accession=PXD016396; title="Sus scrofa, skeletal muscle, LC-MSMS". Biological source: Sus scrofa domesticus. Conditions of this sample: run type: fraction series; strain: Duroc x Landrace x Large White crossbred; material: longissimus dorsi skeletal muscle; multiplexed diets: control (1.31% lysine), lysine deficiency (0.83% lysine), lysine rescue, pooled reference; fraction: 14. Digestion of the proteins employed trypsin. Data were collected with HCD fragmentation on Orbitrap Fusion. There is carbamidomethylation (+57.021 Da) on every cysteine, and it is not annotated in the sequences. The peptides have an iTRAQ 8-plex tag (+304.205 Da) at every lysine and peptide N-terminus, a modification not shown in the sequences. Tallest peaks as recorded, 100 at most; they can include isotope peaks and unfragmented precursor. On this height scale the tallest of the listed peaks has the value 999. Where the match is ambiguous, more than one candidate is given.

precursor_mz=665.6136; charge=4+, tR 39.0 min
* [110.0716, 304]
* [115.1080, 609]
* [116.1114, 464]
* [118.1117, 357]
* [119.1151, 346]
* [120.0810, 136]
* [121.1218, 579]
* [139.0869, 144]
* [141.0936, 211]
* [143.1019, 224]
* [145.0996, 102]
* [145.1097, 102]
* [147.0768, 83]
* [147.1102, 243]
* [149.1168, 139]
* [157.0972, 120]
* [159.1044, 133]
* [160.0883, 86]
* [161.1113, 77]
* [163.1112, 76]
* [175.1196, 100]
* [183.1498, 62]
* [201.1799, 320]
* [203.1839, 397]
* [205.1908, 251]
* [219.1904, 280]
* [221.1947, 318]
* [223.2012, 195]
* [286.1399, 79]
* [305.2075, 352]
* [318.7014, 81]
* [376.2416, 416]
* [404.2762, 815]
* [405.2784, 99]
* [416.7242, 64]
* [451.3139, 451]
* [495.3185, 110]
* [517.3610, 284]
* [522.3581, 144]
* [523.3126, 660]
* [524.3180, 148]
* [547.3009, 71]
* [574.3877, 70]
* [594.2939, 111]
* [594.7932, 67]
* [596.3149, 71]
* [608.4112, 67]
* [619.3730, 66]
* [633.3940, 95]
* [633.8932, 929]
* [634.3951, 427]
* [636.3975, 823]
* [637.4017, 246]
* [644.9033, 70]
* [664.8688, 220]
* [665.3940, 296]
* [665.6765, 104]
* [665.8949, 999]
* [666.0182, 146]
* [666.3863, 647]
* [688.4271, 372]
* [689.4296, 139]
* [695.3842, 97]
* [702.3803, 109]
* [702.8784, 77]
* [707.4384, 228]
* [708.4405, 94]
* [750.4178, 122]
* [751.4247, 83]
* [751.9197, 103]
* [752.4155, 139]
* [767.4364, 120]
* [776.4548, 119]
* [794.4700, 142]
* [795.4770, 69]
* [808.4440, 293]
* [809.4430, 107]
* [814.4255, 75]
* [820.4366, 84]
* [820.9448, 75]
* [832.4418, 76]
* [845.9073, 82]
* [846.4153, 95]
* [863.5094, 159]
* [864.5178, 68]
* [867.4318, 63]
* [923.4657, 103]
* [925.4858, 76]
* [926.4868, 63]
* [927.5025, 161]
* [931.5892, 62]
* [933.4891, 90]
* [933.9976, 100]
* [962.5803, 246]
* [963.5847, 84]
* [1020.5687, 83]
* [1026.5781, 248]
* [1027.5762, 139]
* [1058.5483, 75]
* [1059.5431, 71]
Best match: no confident match